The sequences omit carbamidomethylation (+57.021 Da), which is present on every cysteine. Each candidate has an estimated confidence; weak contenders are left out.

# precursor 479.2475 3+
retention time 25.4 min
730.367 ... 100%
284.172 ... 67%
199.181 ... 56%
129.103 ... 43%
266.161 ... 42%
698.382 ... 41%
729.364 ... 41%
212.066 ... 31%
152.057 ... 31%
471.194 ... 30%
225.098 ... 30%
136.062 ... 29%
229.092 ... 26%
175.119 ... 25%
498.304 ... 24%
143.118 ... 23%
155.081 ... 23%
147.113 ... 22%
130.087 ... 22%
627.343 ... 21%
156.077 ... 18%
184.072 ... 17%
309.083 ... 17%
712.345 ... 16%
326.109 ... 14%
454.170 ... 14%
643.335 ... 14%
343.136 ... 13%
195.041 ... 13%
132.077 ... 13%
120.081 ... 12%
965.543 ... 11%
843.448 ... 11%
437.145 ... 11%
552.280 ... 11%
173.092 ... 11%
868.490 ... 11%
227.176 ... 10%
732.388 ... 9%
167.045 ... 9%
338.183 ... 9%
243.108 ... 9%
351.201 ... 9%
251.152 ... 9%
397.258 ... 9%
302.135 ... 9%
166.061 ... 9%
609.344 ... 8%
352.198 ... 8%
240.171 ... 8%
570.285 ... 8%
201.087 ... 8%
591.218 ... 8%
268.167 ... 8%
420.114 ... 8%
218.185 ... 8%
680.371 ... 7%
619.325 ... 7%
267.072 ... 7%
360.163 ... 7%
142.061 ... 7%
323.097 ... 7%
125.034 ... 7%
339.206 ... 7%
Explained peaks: y1-H2O at 129.103, y1-NH3 at 130.087, y1 at 147.113, b2-NH3 at 212.066, b2 at 229.092, y2-H2O at 266.161, int(PGI) at 268.167, y2 at 284.172, int(AET) at 302.135, b3-NH3 at 326.109, int(PGIA) at 339.206, b3 at 343.136, int(TIH) at 352.198, y3 at 397.258, b4-NH3 at 454.170, b4 at 471.194, y4 at 498.304, y5 at 627.343, y6-H2O at 680.371, y6 at 698.382, y8 at 868.490, y9 at 965.543
Candidates, best first:
1. NNNQPGIAETIHK 99%
PTMs: none
Formula: C60H98N20O21
From protein: Hydrolase (PMI0600, B4ESU0)
Location: 257-269
Precursor neutral mass: 1434.721 Da
Residues whose order the peaks leave open: G6-I7

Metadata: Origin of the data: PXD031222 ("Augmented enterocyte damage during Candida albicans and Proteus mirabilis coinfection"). Organisms in this study: Candida albicans and Proteus mirabilis HI4320. Recorded for this sample: strain: HI4320; medium: KBM cell culture medium; treatment: none (unconditioned medium); time: 5 h. Proteolysis: trypsin. What were the spectra measured on? Q Exactive HF.